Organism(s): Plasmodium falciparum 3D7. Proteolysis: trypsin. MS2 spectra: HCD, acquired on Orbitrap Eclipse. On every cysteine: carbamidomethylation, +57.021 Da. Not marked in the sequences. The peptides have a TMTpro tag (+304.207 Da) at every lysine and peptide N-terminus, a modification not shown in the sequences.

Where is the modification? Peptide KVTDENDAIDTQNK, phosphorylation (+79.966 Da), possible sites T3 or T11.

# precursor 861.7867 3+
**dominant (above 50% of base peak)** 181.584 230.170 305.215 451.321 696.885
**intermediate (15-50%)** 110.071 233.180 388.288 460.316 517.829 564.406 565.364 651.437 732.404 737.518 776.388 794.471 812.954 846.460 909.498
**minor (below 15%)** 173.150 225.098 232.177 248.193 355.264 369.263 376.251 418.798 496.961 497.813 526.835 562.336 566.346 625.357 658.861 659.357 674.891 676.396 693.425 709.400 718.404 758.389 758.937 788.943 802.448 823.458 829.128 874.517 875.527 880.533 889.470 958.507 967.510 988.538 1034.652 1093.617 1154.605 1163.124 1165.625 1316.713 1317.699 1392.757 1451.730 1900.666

Agreement with y4 at 794.471, y5 at 909.498 and y7 at 1093.617 is found for T3 but not for T11. T3 is the modified position, so the peptide reads KVT(ph)DENDAIDTQNK.

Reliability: 99%
Identified fragments:
ion	m/z
y1 +K	451.321
y2 +N	565.364
y3 +Q	693.425
y4 +T	794.471
y5 +D	909.498
y7 +AI	1093.617
y10 +END	1451.730
b1 +K	737.518
b1++	369.263
b2++ +V	418.798
y3-NH3	676.396
b3-H3PO4++	460.316
b4-H3PO4	1034.652
b4-H3PO4++	517.829
b7-H3PO4	1392.757
b7-H3PO4++	696.885
b8-H3PO4++	732.404
b9-H3PO4++	788.943
b10-H3PO4++	846.460
prec-H3PO4+++	829.128
cleaved tag	305.215